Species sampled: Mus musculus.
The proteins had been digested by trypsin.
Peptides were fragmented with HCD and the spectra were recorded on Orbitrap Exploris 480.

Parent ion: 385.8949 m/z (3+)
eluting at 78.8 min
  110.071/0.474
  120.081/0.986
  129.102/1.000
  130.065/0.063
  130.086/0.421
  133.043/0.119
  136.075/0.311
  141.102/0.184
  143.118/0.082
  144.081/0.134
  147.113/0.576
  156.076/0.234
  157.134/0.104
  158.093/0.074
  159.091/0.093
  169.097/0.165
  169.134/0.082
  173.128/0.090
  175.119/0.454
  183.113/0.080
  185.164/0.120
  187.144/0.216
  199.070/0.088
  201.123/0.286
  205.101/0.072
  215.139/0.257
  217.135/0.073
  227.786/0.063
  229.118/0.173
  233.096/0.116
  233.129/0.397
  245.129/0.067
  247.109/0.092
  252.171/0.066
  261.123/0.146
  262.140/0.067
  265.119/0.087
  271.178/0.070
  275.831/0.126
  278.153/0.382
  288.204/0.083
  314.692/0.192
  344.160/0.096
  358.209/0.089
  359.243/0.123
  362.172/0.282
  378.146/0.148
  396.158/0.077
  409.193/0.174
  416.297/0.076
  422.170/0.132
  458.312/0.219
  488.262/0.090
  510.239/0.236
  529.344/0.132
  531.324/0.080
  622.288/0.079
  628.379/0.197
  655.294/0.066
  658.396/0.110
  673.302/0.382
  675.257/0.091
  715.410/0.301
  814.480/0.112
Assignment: LDLVSPDLKR
Reliability: 99%
Calculated monoisotopic mass: 1154.6659 Da; Share of listed intensity explained: 17%; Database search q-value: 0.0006; Source protein: Microtubule-actin cross-linking factor 1, isoforms 1/2/3/4 (Macf1, Q9QXZ0); Protein positions: 2553-2562; Observed mass: 1154.663 Da
Peak assignments: y1 = 175.119 | y3 = 416.297 | y4 = 531.324 | y5 = 628.379 | y5++ = 314.692 | y6 = 715.410 | y6++ = 358.209 | y7 = 814.480 | b2 = 229.118 | y1-NH3 = 158.093 | a2 = 201.123